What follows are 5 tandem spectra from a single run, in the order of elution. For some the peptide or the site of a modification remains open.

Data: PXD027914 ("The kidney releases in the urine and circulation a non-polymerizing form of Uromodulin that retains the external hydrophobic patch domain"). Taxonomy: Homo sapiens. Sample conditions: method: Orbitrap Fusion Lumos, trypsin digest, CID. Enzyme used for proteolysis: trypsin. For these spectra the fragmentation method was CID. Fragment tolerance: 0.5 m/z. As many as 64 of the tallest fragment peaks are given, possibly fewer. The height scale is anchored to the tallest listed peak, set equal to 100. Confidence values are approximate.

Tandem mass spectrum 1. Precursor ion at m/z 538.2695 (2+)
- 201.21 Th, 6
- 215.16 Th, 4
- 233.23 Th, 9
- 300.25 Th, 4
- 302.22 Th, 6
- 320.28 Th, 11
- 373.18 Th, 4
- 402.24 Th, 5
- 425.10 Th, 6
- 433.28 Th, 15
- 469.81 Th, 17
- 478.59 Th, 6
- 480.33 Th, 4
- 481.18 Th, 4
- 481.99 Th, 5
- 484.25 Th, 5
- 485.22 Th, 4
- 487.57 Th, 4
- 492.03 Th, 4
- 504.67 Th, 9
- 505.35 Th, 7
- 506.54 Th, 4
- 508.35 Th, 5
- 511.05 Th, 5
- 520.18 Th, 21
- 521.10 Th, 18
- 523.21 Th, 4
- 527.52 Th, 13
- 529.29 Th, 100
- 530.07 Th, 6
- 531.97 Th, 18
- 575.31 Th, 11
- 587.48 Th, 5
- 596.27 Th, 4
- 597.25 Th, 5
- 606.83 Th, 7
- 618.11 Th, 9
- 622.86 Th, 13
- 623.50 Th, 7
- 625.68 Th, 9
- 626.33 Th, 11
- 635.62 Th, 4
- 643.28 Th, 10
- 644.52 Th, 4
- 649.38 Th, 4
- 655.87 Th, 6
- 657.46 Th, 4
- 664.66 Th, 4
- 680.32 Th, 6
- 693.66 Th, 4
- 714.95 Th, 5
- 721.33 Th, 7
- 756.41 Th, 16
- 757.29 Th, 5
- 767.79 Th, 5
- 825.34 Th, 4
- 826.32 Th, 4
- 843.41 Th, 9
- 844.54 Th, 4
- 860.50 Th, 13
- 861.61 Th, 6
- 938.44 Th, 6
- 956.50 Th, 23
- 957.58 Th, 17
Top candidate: YAASSYLSLT
Match confidence: near certain
PTMs: none; Mass error: +1.0 ppm
Fragment annotation:
- 201.21 Th, 6 ?
- 215.16 Th, 4 y2-H2O+
- 233.23 Th, 9 y2+
- 300.25 Th, 4 ?
- 302.22 Th, 6 y3-H2O+
- 320.28 Th, 11 y3+
- 373.18 Th, 4 ?
- 402.24 Th, 5 ?
- 425.10 Th, 6 ?
- 433.28 Th, 15 y4+
- 469.81 Th, 17 ?
- 478.59 Th, 6 ?
- 480.33 Th, 4 b5+
- 481.18 Th, 4 ?
- 481.99 Th, 5 ?
- 484.25 Th, 5 ?
- 485.22 Th, 4 ?
- 487.57 Th, 4 ?
- 492.03 Th, 4 ?
- 504.67 Th, 9 ?
- 505.35 Th, 7 ?
- 506.54 Th, 4 ?
- 508.35 Th, 5 ?
- 511.05 Th, 5 ?
- 520.18 Th, 21 ?
- 521.10 Th, 18 ?
- 523.21 Th, 4 ?
- 527.52 Th, 13 ?
- 529.29 Th, 100 prec-H2O++
- 530.07 Th, 6 ?
- 531.97 Th, 18 ?
- 575.31 Th, 11 ?
- 587.48 Th, 5 ?
- 596.27 Th, 4 y5+
- 597.25 Th, 5 ?
- 606.83 Th, 7 ?
- 618.11 Th, 9 ?
- 622.86 Th, 13 ?
- 623.50 Th, 7 ?
- 625.68 Th, 9 ?
- 626.33 Th, 11 ?
- 635.62 Th, 4 ?
- 643.28 Th, 10 b6+
- 644.52 Th, 4 ?
- 649.38 Th, 4 ?
- 655.87 Th, 6 ?
- 657.46 Th, 4 ?
- 664.66 Th, 4 ?
- 680.32 Th, 6 ?
- 693.66 Th, 4 ?
- 714.95 Th, 5 ?
- 721.33 Th, 7 ?
- 756.41 Th, 16 b7+
- 757.29 Th, 5 b7+ 13C
- 767.79 Th, 5 ?
- 825.34 Th, 4 b8-H2O+
- 826.32 Th, 4 ?
- 843.41 Th, 9 b8+
- 844.54 Th, 4 b8+ 13C
- 860.50 Th, 13 ?
- 861.61 Th, 6 ?
- 938.44 Th, 6 b9-H2O+
- 956.50 Th, 23 b9+
- 957.58 Th, 17 b9+ 13C

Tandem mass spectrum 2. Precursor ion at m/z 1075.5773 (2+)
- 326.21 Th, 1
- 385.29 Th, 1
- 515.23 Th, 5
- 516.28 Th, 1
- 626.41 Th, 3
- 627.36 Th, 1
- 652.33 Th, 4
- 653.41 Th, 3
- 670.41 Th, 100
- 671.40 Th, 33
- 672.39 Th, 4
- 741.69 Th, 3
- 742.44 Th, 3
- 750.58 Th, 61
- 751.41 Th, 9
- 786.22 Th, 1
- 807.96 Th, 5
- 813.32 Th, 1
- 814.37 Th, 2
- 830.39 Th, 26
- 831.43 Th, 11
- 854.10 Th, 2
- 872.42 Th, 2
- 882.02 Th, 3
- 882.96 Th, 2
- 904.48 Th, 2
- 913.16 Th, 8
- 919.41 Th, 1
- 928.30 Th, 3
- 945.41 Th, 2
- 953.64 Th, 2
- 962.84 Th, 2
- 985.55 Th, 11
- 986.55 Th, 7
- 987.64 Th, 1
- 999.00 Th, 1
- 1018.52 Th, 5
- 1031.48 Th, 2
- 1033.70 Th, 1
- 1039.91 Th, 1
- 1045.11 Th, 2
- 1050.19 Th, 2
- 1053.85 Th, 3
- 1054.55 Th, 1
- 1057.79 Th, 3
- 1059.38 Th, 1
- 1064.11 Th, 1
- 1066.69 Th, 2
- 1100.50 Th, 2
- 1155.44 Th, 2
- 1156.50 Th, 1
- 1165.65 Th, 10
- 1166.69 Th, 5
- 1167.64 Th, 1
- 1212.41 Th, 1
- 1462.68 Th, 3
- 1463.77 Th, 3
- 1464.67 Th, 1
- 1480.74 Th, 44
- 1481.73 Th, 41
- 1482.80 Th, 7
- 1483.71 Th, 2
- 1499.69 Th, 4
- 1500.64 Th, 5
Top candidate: IIVPLN(deam)NREN(deam)ISDPTSPLR
Match confidence: very likely
PTMs: deamidation on N6 and deamidation on N10; Mass error: +1.0 ppm
Fragment annotation:
- 326.21 Th, 1 b3+
- 385.29 Th, 1 y3+
- 515.23 Th, 5 ?
- 516.28 Th, 1 ?
- 626.41 Th, 3 ?
- 627.36 Th, 1 ?
- 652.33 Th, 4 y6-H2O+
- 653.41 Th, 3 ?
- 670.41 Th, 100 y6+
- 671.40 Th, 33 y6+ 13C
- 672.39 Th, 4 ?
- 741.69 Th, 3 ?
- 742.44 Th, 3 ?
- 750.58 Th, 61 y13++
- 751.41 Th, 9 ?
- 786.22 Th, 1 ?
- 807.96 Th, 5 y14++
- 813.32 Th, 1 ?
- 814.37 Th, 2 ?
- 830.39 Th, 26 ?
- 831.43 Th, 11 ?
- 854.10 Th, 2 ?
- 872.42 Th, 2 y8+
- 882.02 Th, 3 ?
- 882.96 Th, 2 ?
- 904.48 Th, 2 ?
- 913.16 Th, 8 y16++
- 919.41 Th, 1 ?
- 928.30 Th, 3 ?
- 945.41 Th, 2 ?
- 953.64 Th, 2 ?
- 962.84 Th, 2 ?
- 985.55 Th, 11 y9+
- 986.55 Th, 7 y9+ 13C
- 987.64 Th, 1 ?
- 999.00 Th, 1 ?
- 1018.52 Th, 5 ?
- 1031.48 Th, 2 ?
- 1033.70 Th, 1 ?
- 1039.91 Th, 1 ?
- 1045.11 Th, 2 ?
- 1050.19 Th, 2 ?
- 1053.85 Th, 3 ?
- 1054.55 Th, 1 ?
- 1057.79 Th, 3 ?
- 1059.38 Th, 1 ?
- 1064.11 Th, 1 ?
- 1066.69 Th, 2 prec-H2O++
- 1100.50 Th, 2 y10+
- 1155.44 Th, 2 ?
- 1156.50 Th, 1 ?
- 1165.65 Th, 10 b10+
- 1166.69 Th, 5 b10+ 13C
- 1167.64 Th, 1 ?
- 1212.41 Th, 1 ?
- 1462.68 Th, 3 b13-H2O+
- 1463.77 Th, 3 b13-NH3+
- 1464.67 Th, 1 b13-NH3+ 13C
- 1480.74 Th, 44 b13+
- 1481.73 Th, 41 b13+ 13C
- 1482.80 Th, 7 ?
- 1483.71 Th, 2 ?
- 1499.69 Th, 4 y13+
- 1500.64 Th, 5 ?

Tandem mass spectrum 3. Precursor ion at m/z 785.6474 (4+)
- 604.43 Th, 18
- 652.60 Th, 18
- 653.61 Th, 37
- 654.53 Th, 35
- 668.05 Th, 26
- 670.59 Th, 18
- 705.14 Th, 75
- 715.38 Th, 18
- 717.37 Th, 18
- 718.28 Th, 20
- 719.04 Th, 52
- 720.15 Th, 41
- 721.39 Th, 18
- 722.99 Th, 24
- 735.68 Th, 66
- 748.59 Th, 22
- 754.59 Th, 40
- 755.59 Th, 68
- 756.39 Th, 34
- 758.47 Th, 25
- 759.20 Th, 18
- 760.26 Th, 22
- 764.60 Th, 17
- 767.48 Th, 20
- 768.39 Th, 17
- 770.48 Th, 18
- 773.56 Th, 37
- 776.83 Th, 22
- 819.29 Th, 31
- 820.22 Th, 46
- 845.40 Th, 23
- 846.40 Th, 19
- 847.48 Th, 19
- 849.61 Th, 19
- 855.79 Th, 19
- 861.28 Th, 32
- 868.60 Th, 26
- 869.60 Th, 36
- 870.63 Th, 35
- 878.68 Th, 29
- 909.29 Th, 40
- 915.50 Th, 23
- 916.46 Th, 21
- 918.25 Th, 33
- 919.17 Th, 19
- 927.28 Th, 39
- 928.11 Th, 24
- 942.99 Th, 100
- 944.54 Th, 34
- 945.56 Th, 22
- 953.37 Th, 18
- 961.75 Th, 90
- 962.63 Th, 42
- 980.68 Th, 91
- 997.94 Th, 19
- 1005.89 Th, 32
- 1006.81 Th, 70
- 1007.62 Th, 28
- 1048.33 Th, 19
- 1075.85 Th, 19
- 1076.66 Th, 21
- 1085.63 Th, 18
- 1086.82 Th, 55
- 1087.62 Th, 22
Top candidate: VTITC(cam)QASQDISNYLNWYQQKPGKAPK as its M+1 isotope
Match confidence: long shot
Fragment annotation:
- 604.43 Th, 18 ?
- 652.60 Th, 18 ?
- 653.61 Th, 37 ?
- 654.53 Th, 35 ?
- 668.05 Th, 26 ?
- 670.59 Th, 18 ?
- 705.14 Th, 75 ?
- 715.38 Th, 18 ?
- 717.37 Th, 18 ?
- 718.28 Th, 20 ?
- 719.04 Th, 52 ?
- 720.15 Th, 41 ?
- 721.39 Th, 18 ?
- 722.99 Th, 24 ?
- 735.68 Th, 66 ?
- 748.59 Th, 22 ?
- 754.59 Th, 40 ?
- 755.59 Th, 68 ?
- 756.39 Th, 34 ?
- 758.47 Th, 25 ?
- 759.20 Th, 18 ?
- 760.26 Th, 22 ?
- 764.60 Th, 17 ?
- 767.48 Th, 20 ?
- 768.39 Th, 17 ?
- 770.48 Th, 18 ?
- 773.56 Th, 37 ?
- 776.83 Th, 22 ?
- 819.29 Th, 31 ?
- 820.22 Th, 46 ?
- 845.40 Th, 23 ?
- 846.40 Th, 19 ?
- 847.48 Th, 19 ?
- 849.61 Th, 19 ?
- 855.79 Th, 19 ?
- 861.28 Th, 32 y14++ or b8+
- 868.60 Th, 26 ?
- 869.60 Th, 36 ?
- 870.63 Th, 35 ?
- 878.68 Th, 29 ?
- 909.29 Th, 40 ?
- 915.50 Th, 23 ?
- 916.46 Th, 21 ?
- 918.25 Th, 33 y15++
- 919.17 Th, 19 ?
- 927.28 Th, 39 ?
- 928.11 Th, 24 ?
- 942.99 Th, 100 ?
- 944.54 Th, 34 ?
- 945.56 Th, 22 ?
- 953.37 Th, 18 ?
- 961.75 Th, 90 y16++
- 962.63 Th, 42 ?
- 980.68 Th, 91 ?
- 997.94 Th, 19 b17++
- 1005.89 Th, 32 ?
- 1006.81 Th, 70 ?
- 1007.62 Th, 28 ?
- 1048.33 Th, 19 ?
- 1075.85 Th, 19 y18++
- 1076.66 Th, 21 ?
- 1085.63 Th, 18 ?
- 1086.82 Th, 55 ?
- 1087.62 Th, 22 ?

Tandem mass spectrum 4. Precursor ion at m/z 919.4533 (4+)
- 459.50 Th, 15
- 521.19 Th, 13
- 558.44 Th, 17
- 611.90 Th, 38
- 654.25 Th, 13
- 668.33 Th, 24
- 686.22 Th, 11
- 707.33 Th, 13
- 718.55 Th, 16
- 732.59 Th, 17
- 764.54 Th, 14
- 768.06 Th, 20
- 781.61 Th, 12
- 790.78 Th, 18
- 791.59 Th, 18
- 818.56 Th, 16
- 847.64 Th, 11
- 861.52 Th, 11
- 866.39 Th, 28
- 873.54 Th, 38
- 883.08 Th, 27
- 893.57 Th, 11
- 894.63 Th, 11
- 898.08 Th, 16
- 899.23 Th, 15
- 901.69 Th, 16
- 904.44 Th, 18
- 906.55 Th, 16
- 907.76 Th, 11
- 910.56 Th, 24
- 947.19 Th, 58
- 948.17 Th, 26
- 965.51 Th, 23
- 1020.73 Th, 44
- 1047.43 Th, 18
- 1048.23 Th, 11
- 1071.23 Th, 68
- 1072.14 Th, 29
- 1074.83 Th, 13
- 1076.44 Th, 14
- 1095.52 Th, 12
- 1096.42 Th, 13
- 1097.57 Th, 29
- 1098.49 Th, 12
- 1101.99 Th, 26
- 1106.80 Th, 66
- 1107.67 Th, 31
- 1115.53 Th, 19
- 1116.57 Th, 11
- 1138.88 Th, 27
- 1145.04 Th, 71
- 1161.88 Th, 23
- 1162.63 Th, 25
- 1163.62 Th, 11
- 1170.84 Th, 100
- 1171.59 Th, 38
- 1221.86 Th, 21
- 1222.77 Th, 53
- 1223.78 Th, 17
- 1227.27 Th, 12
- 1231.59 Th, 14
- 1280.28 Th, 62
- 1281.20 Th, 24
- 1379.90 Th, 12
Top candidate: N(deam)EEYNKSVQEIQATFFYFTPN(deam)KTEDTIFLR
Match confidence: long shot
Alternative assignments: NEEYN(deam)KSVQEIQATFFYFTPN(deam)KTEDTIFLR (long shot); NEEYNKSVQ(deam)EIQATFFYFTPN(deam)KTEDTIFLR (long shot)
Fragment annotation, assuming the first:
- 459.50 Th, 15 ?
- 521.19 Th, 13 ?
- 558.44 Th, 17 ?
- 611.90 Th, 38 b10++
- 654.25 Th, 13 ?
- 668.33 Th, 24 b11++ or y11++
- 686.22 Th, 11 ?
- 707.33 Th, 13 ?
- 718.55 Th, 16 y12++
- 732.59 Th, 17 ?
- 764.54 Th, 14 y6+
- 768.06 Th, 20 b13++
- 781.61 Th, 12 ?
- 790.78 Th, 18 ?
- 791.59 Th, 18 ?
- 818.56 Th, 16 b14++ or y20+++
- 847.64 Th, 11 ?
- 861.52 Th, 11 ?
- 866.39 Th, 28 b7+
- 873.54 Th, 38 y14++
- 883.08 Th, 27 b15-H2O++
- 893.57 Th, 11 y7+
- 894.63 Th, 11 ?
- 898.08 Th, 16 ?
- 899.23 Th, 15 ?
- 901.69 Th, 16 ?
- 904.44 Th, 18 y22+++
- 906.55 Th, 16 ?
- 907.76 Th, 11 ?
- 910.56 Th, 24 ?
- 947.19 Th, 58 y15++
- 948.17 Th, 26 ?
- 965.51 Th, 23 b8+ or b16++
- 1020.73 Th, 44 y16++
- 1047.43 Th, 18 ?
- 1048.23 Th, 11 ?
- 1071.23 Th, 68 y17++
- 1072.14 Th, 29 ?
- 1074.83 Th, 13 ?
- 1076.44 Th, 14 b9-NH3+
- 1095.52 Th, 12 ?
- 1096.42 Th, 13 ?
- 1097.57 Th, 29 ?
- 1098.49 Th, 12 ?
- 1101.99 Th, 26 ?
- 1106.80 Th, 66 y18++
- 1107.67 Th, 31 ?
- 1115.53 Th, 19 ?
- 1116.57 Th, 11 ?
- 1138.88 Th, 27 ?
- 1145.04 Th, 71 ?
- 1161.88 Th, 23 ?
- 1162.63 Th, 25 ?
- 1163.62 Th, 11 ?
- 1170.84 Th, 100 y19++
- 1171.59 Th, 38 ?
- 1221.86 Th, 21 ?
- 1222.77 Th, 53 b10+
- 1223.78 Th, 17 b10+ 13C
- 1227.27 Th, 12 y20++
- 1231.59 Th, 14 ?
- 1280.28 Th, 62 ?
- 1281.20 Th, 24 ?
- 1379.90 Th, 12 ?

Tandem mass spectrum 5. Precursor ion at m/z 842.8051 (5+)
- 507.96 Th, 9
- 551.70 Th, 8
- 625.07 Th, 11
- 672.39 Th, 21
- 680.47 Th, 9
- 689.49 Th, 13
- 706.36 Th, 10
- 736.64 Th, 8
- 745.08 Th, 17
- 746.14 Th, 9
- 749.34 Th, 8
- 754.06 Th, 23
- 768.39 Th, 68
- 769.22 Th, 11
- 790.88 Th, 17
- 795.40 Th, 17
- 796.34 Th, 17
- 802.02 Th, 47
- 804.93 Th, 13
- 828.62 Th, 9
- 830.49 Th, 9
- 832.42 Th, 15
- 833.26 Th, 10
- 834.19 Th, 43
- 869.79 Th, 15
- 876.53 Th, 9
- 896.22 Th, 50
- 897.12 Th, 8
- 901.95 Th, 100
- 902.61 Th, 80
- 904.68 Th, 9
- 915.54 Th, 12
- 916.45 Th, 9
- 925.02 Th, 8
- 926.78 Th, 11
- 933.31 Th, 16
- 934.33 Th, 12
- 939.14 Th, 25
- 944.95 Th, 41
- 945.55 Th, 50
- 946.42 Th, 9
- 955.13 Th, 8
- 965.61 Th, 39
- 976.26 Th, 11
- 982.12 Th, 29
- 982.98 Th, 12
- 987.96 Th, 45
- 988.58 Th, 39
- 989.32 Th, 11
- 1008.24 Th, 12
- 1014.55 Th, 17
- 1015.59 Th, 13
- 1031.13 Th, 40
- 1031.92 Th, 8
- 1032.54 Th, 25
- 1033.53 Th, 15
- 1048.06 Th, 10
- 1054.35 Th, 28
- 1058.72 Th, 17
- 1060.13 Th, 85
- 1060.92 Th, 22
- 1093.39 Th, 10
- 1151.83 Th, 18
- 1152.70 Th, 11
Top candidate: YFAHSILTVSEEEWNTGQTYTC(cam)VVAHEALPN(deam)RVTER as its M+1 isotope
Match confidence: toss-up
Alternative assignments: YFAHSILTVSEEEWNTGQ(deam)TYTC(cam)VVAHEALPN(deam)RVTER (long shot); YFAHSILTVSEEEWN(deam)TGQTYTC(cam)VVAHEALPN(deam)RVTER (long shot)
Fragment annotation, assuming the first:
- 507.96 Th, 9 ?
- 551.70 Th, 8 ?
- 625.07 Th, 11 b11++
- 672.39 Th, 21 ?
- 680.47 Th, 9 ?
- 689.49 Th, 13 b12++
- 706.36 Th, 10 ?
- 736.64 Th, 8 ?
- 745.08 Th, 17 ?
- 746.14 Th, 9 ?
- 749.34 Th, 8 y19+++
- 754.06 Th, 23 b13++
- 768.39 Th, 68 y20+++
- 769.22 Th, 11 ?
- 790.88 Th, 17 ?
- 795.40 Th, 17 ?
- 796.34 Th, 17 ?
- 802.02 Th, 47 y21+++
- 804.93 Th, 13 ?
- 828.62 Th, 9 ?
- 830.49 Th, 9 ?
- 832.42 Th, 15 b7+
- 833.26 Th, 10 b7+ 13C
- 834.19 Th, 43 ?
- 869.79 Th, 15 ?
- 876.53 Th, 9 ?
- 896.22 Th, 50 ?
- 897.12 Th, 8 ?
- 901.95 Th, 100 y23+++
- 902.61 Th, 80 ?
- 904.68 Th, 9 ?
- 915.54 Th, 12 b8-H2O+
- 916.45 Th, 9 b8-H2O+ 13C
- 925.02 Th, 8 ?
- 926.78 Th, 11 ?
- 933.31 Th, 16 ?
- 934.33 Th, 12 ?
- 939.14 Th, 25 ?
- 944.95 Th, 41 y24+++
- 945.55 Th, 50 ?
- 946.42 Th, 9 ?
- 955.13 Th, 8 ?
- 965.61 Th, 39 ?
- 976.26 Th, 11 ?
- 982.12 Th, 29 ?
- 982.98 Th, 12 ?
- 987.96 Th, 45 y25+++
- 988.58 Th, 39 ?
- 989.32 Th, 11 ?
- 1008.24 Th, 12 ?
- 1014.55 Th, 17 b9-H2O+
- 1015.59 Th, 13 b9-H2O+ 13C
- 1031.13 Th, 40 y26+++
- 1031.92 Th, 8 ?
- 1032.54 Th, 25 b9+
- 1033.53 Th, 15 b9+ 13C
- 1048.06 Th, 10 ?
- 1054.35 Th, 28 ?
- 1058.72 Th, 17 ?
- 1060.13 Th, 85 y27+++
- 1060.92 Th, 22 ?
- 1093.39 Th, 10 ?
- 1151.83 Th, 18 y20++
- 1152.70 Th, 11 ?